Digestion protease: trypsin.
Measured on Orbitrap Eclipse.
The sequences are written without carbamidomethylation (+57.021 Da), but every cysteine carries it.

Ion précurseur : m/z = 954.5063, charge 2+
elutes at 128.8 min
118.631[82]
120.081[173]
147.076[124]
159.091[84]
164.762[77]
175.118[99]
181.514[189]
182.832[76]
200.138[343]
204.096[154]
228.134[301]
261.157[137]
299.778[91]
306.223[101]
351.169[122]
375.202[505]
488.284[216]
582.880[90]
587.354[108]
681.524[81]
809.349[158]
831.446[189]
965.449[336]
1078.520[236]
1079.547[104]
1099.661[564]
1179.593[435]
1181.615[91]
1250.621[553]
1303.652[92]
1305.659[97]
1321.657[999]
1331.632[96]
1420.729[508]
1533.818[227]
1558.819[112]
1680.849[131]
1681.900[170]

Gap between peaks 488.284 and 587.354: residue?
Taking the difference yields 99.070, in agreement with valine (V), residue mass 99.068.

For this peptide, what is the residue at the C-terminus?
Q = glutamine.

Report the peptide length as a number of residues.
17 residues long.

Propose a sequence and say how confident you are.
1) NIFLVAATLRPETMFGQ | confident, 99%

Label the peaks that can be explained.
120.081 (imm(F)), 147.076 (y1+), 200.138 (a2+), 204.096 (y2+), 228.134 (b2+), 261.157 (IF internal), 351.169 (y3+), 375.202 (b3+), 488.284 (b4+), 587.354 (b5+), 809.349 (y7+), 965.449 (y8+), 1078.520 (y9+), 1099.661 (b10+), 1179.593 (y10+), 1250.621 (y11+), 1303.652 (y12-H2O+), 1321.657 (y12+), 1420.729 (y13+), 1533.818 (y14+)

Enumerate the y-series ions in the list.
y1, y2, y3, y7, y8, y9, y10, y11, y12, y13 and y14.

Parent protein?
Leucine--tRNA ligase, cytoplasmic (LARS1, Q9P2J5), residues 286 to 302.